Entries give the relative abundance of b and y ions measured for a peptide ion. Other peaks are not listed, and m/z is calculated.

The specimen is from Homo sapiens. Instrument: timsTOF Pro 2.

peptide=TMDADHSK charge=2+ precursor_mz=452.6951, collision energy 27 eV
```text
- 803.3352 265 y7
- 758.2774 277 b7
- 672.2947 999 y6
- 557.2678 367 y5
- 534.1865 203 b5
- 486.2307 152 y4
- 371.2037 271 y3
- 348.1224 203 b3
```

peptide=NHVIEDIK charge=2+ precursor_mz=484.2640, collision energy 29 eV
```text
- 821.4152 276 b7
- 716.4189 861 y6
- 708.3311 964 b6
- 617.3505 126 y5
- 593.3042 264 b5
- 504.2664 482 y4
- 464.2616 953 b4
- 375.2238 115 y3
- 351.1775 471 b3
- 260.1969 999 y2
- 252.1091 643 b2
```

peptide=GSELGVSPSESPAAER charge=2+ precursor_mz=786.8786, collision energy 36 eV
```text
- 1030.4688 115 b11
- 943.4367 264 b10
- 846.3952 505 y8
- 759.3632 276 y7
- 630.3206 586 y6
- 630.3093 379 b7
- 543.2885 999 y5
- 543.2773 586 b6
- 446.2358 632 y4
- 387.1874 321 b4
```

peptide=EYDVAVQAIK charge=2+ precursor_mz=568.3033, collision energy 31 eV
```text
- 843.4935 270 y8
- 805.3727 146 b7
- 728.4665 348 y7
- 629.3981 999 y6
- 578.2457 73 b5
- 558.3610 230 y5
- 459.2926 415 y4
- 408.1401 253 b3
- 331.2340 281 y3
- 293.1132 146 b2
- 260.1969 286 y2
```

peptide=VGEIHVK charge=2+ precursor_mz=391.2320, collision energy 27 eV
```text
- 682.3882 999 y6
- 635.3511 43 b6
- 625.3668 284 y5
- 536.2827 349 b5
- 496.3242 227 y4
- 399.2238 82 b4
- 383.2401 343 y3
- 286.1397 113 b3
- 246.1812 170 y2
```

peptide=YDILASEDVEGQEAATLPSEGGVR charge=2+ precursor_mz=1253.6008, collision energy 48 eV
```text
- 1500.7289 120 y15
- 1320.5955 183 b12
- 1186.6062 159 y12
- 1135.5154 86 b10
- 1057.5636 173 y11
- 1006.4728 136 b9
- 986.5266 76 y10
- 915.4894 186 y9
- 907.4044 43 b8
- 814.4418 133 y8
- 792.3774 219 b7
- 701.3577 999 y7
- 663.3348 183 b6
- 604.3049 70 y6
- 576.3028 159 b5
- 517.2729 176 y5
- 505.2657 126 b4
- 392.1816 96 b3
- 388.2303 222 y4
- 331.2088 249 y3
- 279.0975 329 b2
```

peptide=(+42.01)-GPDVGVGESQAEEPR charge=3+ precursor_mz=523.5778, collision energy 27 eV
```text
- 968.4319 500 b10
- 735.3470 825 y14 2+
- 601.2940 673 y5
- 411.1874 554 b4
- 301.1506 999 y5 2+
```